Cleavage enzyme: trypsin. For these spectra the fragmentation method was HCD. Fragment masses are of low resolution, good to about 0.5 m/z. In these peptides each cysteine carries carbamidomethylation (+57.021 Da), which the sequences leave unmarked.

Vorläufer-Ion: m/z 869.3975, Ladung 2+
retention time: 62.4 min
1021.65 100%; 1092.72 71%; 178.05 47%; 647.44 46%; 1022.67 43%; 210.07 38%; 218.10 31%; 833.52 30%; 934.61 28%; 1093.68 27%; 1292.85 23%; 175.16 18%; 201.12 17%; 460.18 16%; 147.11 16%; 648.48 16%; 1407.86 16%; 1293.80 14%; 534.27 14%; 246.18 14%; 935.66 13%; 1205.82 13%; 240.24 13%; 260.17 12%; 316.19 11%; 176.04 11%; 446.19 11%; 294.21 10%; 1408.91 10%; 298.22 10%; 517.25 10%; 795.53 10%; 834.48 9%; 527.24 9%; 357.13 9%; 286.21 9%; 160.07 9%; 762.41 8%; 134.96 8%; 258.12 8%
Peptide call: GCLDSLASTADICQAR (prob. 0.99)
Elemental formula: C68H116N22O27S2
Monoisotopic mass: 1736.7822 Da
Matched intensity: 68%
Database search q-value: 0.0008
Measured neutral mass: 1736.780 Da
Peptide ends: one end was not made by the enzyme
Order taken from the database: G1-C2, C13-Q14
Interpreted peaks: y9 (1021.65) | y10 (1092.72) | y5 (647.44) | y9 13C (1022.67) | b2 (218.10) | y7 (833.52) | y8 (934.61) | y10 13C (1093.68) | y12 (1292.85) | y1 (175.16) | y5 13C (648.48) | y13 (1407.86) | y12 13C (1293.80) | y4 (534.27) | y2 (246.18) | y8 13C (935.66) | y11 (1205.82) | b4 (446.19) | y13 13C (1408.91) | y4-NH3 (517.25) | y7 13C (834.48) | y6 (762.41)